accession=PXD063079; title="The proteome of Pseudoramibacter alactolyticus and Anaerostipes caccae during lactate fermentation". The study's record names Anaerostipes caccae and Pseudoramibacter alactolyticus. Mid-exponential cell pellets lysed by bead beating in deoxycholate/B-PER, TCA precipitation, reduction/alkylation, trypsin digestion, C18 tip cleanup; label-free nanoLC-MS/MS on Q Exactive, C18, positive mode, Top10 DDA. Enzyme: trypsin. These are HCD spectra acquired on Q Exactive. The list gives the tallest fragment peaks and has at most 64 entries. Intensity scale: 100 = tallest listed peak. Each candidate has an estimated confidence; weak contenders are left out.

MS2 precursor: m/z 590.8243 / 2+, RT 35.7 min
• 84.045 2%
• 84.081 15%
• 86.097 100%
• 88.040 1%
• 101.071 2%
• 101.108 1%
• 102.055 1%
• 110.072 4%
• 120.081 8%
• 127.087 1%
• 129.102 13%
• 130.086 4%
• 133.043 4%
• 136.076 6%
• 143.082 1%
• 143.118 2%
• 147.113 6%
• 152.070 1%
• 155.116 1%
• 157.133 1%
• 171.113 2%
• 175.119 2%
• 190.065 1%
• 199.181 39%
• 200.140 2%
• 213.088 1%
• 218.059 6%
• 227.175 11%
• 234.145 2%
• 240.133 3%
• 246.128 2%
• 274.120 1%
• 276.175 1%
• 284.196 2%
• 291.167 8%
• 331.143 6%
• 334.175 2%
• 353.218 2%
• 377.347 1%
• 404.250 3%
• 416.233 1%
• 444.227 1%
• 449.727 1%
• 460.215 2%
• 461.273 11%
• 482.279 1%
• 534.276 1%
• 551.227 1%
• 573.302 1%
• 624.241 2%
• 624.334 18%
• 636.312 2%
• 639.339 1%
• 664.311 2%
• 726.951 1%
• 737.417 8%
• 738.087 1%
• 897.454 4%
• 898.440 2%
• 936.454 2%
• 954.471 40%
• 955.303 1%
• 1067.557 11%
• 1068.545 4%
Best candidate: ILGC[+57.0215]IYGLGSK (0.99)
Molecular formula: C53H89N13O15S | Error: +1.6 ppm | Bond coverage: 10 of 10 | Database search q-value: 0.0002 | Taxon: Pseudoramibacter alactolyticus | Precursor neutral mass: 1179.634 Da | Residues whose order the peaks leave open: none
Matched peaks: imm. L/I (86.10), y9 (954.47), a2 (199.18), y6 (624.33), imm. K-NH3 (84.08), y1-H2O (129.10), y5 (461.27), b2 (227.18), y10 (1067.56), y3 (291.17), y7 (737.42), internal-LGC[+57.0215] (331.14), imm. Y (136.08), internal-GC[+57.0215] (218.06), y1 (147.11), y8 (897.45), y1-NH3 (130.09), imm. C(cam) (133.04), y4 (404.25), internal-LG-CO (143.12), b3 (284.20), internal-LG (171.11), y9-H2O (936.45), y2 (234.15), internal-IYG (334.18), internal-C[+57.0215]I-CO (246.13), imm. K (101.11), b4 (444.23), a4 (416.23), internal-C[+57.0215]I (274.12), y10++ (534.28), internal-GC[+57.0215]-CO (190.07)